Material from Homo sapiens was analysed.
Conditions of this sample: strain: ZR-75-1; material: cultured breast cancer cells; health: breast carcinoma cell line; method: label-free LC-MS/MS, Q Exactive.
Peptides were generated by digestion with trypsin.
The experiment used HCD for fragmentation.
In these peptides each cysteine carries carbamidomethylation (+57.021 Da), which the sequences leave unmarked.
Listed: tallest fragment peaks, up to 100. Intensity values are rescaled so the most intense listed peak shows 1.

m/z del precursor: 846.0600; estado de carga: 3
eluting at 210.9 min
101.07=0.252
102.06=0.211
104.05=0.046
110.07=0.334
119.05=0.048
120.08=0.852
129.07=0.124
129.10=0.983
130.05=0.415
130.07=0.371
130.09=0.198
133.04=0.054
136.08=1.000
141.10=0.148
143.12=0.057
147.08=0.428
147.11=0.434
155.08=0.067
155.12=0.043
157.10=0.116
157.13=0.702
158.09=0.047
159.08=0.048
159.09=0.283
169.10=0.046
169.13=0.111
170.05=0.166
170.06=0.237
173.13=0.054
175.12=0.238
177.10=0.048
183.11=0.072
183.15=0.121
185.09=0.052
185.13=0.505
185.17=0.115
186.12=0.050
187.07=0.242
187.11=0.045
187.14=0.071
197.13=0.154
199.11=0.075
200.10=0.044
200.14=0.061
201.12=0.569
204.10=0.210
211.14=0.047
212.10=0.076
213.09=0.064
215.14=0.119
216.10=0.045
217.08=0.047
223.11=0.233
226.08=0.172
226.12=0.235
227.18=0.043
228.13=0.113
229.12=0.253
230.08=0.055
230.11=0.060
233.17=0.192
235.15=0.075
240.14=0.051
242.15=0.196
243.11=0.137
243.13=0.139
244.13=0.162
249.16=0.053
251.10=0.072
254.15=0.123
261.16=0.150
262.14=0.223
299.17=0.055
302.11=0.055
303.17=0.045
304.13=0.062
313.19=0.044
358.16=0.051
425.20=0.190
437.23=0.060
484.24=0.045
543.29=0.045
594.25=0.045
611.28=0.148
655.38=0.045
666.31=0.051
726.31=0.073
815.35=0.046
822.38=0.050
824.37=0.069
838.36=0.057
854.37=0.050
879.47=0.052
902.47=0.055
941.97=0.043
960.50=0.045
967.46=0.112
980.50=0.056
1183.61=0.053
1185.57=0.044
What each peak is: 136.08 [Y immonium], 129.10 [y1-H2O], 147.11 [y1], 159.09 [W immonium], 101.07 [Q immonium], 262.14 [y2], 102.06 [E immonium], 204.10 [y3-H2O++], 130.09 [y1-NH3], 425.20 [y3], 244.13 [y2-H2O], 611.28 [y4], 228.13 [b2], 967.46 [y7], 726.31 [y5], 200.14 [a2], 299.17 [b3], 358.16 [internal-DLE], 854.37 [y6], 594.25 [y4-NH3], 484.24 [y7++], 313.19 [internal-QAL]
Possible identities: {"VQALEEANN(deam)DLENKIQDWYDK": 0.20, "VQALEEANNDLEN(deam)KIQDWYDK": 0.20, "VQALEEAN(deam)NDLENKIQDWYDK": 0.20, "VQ(deam)ALEEANNDLENKIQDWYDK": 0.15}
The doubt is over which residue is modified.
Measured neutral mass: 2535.158 Da